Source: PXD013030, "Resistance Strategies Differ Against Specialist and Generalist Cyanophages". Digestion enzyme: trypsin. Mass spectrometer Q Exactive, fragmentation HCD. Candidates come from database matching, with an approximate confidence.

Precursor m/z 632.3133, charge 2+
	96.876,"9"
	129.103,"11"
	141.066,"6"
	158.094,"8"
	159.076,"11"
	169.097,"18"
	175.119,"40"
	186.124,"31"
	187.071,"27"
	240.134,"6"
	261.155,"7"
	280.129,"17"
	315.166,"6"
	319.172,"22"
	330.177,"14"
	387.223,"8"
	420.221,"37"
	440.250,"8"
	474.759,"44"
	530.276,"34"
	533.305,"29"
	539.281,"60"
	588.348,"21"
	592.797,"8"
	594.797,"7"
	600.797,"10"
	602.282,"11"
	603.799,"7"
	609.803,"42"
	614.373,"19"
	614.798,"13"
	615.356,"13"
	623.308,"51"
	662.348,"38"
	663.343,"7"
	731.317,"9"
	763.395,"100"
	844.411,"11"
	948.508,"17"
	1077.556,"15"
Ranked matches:
1) GEEK[+57.0215]TEITGSR | 90%
Mods: carbamidomethylation on K4
Formula: C50H86N16O22
Error: +1.4 ppm
Intensity explained: 68%
Bonds covered: 9 of 10
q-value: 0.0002
Precursor neutral mass: 1262.612 Da
What each peak is: 175.119 y1, 319.172 y3, 420.221 y4, 533.305 y5, 662.348 y6, 763.395 y7, 948.508 y8, 474.759 y8++, 1077.556 y9, 539.281 y9++, 603.799 y10++, 187.071 b2, 602.282 b5, 731.317 b6, 844.411 b7, 158.094 y1-NH3, 530.276 y9-H2O++, 594.797 y10-H2O++, 159.076 a2, 623.308 prec-H2O++, 315.166 EK[+57.0215] internal